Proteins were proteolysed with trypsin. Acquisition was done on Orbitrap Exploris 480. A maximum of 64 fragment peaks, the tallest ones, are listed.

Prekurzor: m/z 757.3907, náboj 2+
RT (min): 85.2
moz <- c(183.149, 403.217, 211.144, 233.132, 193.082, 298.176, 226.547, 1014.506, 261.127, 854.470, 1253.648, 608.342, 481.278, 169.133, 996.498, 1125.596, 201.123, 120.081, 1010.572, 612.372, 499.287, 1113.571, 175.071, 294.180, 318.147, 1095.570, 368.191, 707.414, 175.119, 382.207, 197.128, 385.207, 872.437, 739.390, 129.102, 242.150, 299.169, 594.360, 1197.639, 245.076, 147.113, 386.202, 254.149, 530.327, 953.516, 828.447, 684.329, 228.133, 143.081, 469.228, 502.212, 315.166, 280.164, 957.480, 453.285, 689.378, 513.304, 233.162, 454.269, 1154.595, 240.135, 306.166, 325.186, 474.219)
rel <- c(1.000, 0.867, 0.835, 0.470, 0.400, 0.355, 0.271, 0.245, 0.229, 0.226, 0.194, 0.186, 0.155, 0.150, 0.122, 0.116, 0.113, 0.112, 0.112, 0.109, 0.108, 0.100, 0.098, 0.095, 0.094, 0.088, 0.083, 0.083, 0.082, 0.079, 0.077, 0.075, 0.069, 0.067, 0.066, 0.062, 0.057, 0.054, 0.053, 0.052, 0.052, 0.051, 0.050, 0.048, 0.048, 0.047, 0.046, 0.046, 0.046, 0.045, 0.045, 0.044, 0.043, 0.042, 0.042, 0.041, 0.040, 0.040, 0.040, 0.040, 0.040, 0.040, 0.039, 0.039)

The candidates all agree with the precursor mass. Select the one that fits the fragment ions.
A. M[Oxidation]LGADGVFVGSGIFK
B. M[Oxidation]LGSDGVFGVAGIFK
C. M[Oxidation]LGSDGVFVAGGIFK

Option: A; peptide: M[Oxidation]LGADGVFVGSGIFK.

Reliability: 0.99
Matched peaks: 120.081 = Imm-F, 129.102 = y1-H2O, 147.113 = y1, 197.128 = b2-CH4SO, 233.132 = a2, 242.150 = LGA internal, 254.149 = b3-CH4SO, 261.127 = b2, 294.180 = y2, 315.166 = GSGI internal, 318.147 = b3, 325.186 = b4-CH4SO, 608.342 = y6, 707.414 = y7, 854.470 = y8, 1010.572 = y10, 1125.596 = y11, 1253.648 = y13